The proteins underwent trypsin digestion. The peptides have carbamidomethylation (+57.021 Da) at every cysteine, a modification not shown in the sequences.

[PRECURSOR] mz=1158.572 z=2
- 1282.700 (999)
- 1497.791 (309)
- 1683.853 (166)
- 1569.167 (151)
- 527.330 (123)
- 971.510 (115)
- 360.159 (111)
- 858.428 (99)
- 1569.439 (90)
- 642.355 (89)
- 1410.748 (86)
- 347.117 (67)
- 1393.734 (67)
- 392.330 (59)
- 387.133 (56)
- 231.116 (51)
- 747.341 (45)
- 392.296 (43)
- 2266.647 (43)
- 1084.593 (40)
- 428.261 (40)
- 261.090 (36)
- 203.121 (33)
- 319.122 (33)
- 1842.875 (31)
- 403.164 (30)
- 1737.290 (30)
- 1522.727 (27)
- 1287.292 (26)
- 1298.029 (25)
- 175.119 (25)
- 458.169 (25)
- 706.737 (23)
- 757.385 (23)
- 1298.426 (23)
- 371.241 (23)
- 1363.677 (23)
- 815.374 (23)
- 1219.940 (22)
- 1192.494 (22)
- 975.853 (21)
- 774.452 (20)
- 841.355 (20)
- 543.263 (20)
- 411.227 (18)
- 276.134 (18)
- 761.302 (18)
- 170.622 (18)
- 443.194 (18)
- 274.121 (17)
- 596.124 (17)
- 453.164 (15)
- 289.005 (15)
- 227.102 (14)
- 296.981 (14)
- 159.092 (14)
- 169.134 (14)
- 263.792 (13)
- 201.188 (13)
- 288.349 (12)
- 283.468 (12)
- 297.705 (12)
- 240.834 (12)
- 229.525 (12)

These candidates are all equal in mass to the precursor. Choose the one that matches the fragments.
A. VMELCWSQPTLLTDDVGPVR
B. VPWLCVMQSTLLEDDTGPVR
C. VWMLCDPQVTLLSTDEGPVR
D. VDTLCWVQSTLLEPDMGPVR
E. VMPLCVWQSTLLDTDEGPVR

Option: A; peptide: VMELCWSQPTLLTDDVGPVR.

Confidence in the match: 99%
Fragment matches:
1282.700 y12
1497.791 y14
1683.853 y15
527.330 y5
971.510 y9
360.159 b3
858.428 y8
642.355 y6
1410.748 y13
347.117 CW internal
1393.734 y13-NH3
231.116 b2
1084.593 y10
428.261 y4
261.090 ME internal
203.121 a2
319.122 CW-CO internal
403.164 ELC internal
175.119 y1
757.385 y7
371.241 y3
274.121 LC internal
159.092 immonium W